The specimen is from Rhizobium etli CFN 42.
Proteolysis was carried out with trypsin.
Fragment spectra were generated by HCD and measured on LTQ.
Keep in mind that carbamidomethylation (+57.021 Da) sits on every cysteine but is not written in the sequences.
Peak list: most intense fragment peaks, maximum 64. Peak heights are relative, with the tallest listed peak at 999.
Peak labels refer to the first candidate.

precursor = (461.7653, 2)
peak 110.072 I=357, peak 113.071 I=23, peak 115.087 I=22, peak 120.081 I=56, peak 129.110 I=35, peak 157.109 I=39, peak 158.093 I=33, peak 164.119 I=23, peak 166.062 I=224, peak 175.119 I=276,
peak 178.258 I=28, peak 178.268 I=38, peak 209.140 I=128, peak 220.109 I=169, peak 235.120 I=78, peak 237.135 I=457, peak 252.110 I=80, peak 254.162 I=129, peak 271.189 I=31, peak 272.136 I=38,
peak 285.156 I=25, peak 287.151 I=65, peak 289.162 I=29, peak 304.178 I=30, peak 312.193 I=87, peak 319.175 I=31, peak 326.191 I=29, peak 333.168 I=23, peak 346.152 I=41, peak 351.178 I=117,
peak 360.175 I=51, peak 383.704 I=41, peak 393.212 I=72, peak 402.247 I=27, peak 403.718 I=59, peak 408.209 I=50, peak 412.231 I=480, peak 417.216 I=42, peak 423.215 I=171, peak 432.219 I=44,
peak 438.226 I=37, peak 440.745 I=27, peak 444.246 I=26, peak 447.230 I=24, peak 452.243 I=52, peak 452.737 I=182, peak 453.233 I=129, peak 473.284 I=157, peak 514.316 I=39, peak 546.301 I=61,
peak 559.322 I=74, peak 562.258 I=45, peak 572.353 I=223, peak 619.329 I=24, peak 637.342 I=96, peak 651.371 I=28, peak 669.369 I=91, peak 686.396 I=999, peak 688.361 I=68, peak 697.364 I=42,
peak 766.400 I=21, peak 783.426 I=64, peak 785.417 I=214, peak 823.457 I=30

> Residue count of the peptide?
A total of 8 residues.

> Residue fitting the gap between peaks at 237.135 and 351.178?
Gap of 114.043 observed, consistent with residue mass 114.043 for asparagine (N).

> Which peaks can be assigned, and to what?
y1 +R 175.119
y2 +N 289.162
y3 +I 402.247
y4 +A 473.284
y5 +V 572.353
y6 +N 686.396
y7 +H 823.457
y7++ 412.231
b2 +VH 237.135
b3 +N 351.178
y1-H2O 157.109
y1-NH3 158.093
y2-NH3 272.136
y6-NH3 669.369
y7-NH3++ 403.718
b3-H2O 333.168
a2 209.140
int. HN 252.110
int. NVA 285.156
H immonium 110.072

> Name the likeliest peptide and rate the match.
1. VHNVAINR | 0.99

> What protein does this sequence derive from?
Dihydropteroate synthase (folP, Q2K7S0), residues 272 to 279.

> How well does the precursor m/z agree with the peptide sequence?
Theoretical m/z = 461.7645, thus error = +1.7 ppm.